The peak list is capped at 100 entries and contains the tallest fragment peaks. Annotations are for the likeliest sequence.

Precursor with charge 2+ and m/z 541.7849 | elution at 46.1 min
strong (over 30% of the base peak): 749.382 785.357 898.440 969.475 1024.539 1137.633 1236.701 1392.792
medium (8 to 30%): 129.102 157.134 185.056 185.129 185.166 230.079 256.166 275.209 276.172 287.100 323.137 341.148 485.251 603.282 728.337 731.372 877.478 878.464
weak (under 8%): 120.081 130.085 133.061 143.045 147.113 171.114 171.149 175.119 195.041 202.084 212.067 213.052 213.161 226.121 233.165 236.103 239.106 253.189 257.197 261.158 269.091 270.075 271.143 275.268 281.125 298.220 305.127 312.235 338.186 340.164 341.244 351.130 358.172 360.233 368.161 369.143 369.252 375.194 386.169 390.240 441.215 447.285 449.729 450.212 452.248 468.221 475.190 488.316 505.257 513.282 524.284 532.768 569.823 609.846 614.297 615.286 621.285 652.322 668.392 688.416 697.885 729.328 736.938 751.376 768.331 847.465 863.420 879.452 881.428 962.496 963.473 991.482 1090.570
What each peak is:
175.12,y1 +R
338.19,y2 +Y
485.25,y3 +F
614.30,y4 +E
728.34,y5 +N
785.36,y6 +G
898.44,y7 +L
449.73,y7++
969.48,y8 +A
185.13,b2 +LA
468.22,y3-NH3
768.33,y6-NH3
881.43,y7-NH3
441.22,y7-NH3++
452.25,b5-NH3
157.13,a2
120.08,F immonium
Interpretation: LALGNEFYR, 99%
PTMs: none | Bond coverage: 8 of 8 | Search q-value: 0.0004 | Measured neutral mass: 1081.555 Da
Apparently also in the isolation window: DNGVVLFKPFDDKK (3+, m/z 541.29): y1 147.11, b2 230.08, y2 275.21, b3 287.10, b4 386.17, y6 749.38, y7 877.48, y9 1137.63, y10 1236.70, y12 1392.79

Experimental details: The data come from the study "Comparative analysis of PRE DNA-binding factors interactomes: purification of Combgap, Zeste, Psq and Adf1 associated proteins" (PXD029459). Taxonomy: Drosophila melanogaster. The sample: strain: S2 cells; material: nuclear extract; extract: immunoprecipitation eluate. The peptides result from digestion with trypsin. Recorded on Orbitrap Fusion Lumos.